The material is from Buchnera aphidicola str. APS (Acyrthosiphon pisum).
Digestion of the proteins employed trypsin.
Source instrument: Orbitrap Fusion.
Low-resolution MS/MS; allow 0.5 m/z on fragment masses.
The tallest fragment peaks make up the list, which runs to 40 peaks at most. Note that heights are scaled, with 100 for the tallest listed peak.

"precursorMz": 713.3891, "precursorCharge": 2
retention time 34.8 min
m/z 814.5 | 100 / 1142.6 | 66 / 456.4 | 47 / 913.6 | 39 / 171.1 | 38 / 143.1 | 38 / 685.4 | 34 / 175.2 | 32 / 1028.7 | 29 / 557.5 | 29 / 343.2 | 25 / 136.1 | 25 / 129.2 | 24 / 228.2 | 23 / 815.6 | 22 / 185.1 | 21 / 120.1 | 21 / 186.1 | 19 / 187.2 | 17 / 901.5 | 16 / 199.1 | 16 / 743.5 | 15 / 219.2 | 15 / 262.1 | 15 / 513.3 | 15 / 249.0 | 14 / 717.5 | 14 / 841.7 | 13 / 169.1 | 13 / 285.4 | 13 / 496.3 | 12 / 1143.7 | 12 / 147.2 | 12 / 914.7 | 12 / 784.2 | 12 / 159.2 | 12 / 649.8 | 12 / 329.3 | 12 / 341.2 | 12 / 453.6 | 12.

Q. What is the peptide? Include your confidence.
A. GILNDVEQTPAIR
ID confidence: 99%

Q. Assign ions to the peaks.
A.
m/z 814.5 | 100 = y7 / 1142.6 | 66 = y10 / 456.4 | 47 = y4 / 913.6 | 39 = y8 / 171.1 | 38 = b2 / 143.1 | 38 = a2 / 685.4 | 34 = y6 / 175.2 | 32 = y1 / 1028.7 | 29 = y9 / 557.5 | 29 = y5 / 343.2 | 25 = y6++ / 136.1 | 25 = none / 129.2 | 24 = none / 228.2 | 23 = none / 815.6 | 22 = y7 isotope / 185.1 | 21 = none / 120.1 | 21 = none / 186.1 | 19 = none / 187.2 | 17 = none / 901.5 | 16 = none / 199.1 | 16 = none / 743.5 | 15 = none / 219.2 | 15 = none / 262.1 | 15 = none / 513.3 | 15 = b5 / 249.0 | 14 = none / 717.5 | 14 = none / 841.7 | 13 = none / 169.1 | 13 = none / 285.4 | 13 = none / 496.3 | 12 = b5-NH3 / 1143.7 | 12 = y10 isotope / 147.2 | 12 = none / 914.7 | 12 = y8 isotope / 784.2 | 12 = none / 159.2 | 12 = none / 649.8 | 12 = none / 329.3 | 12 = none / 341.2 | 12 = none / 453.6 | 12 = none.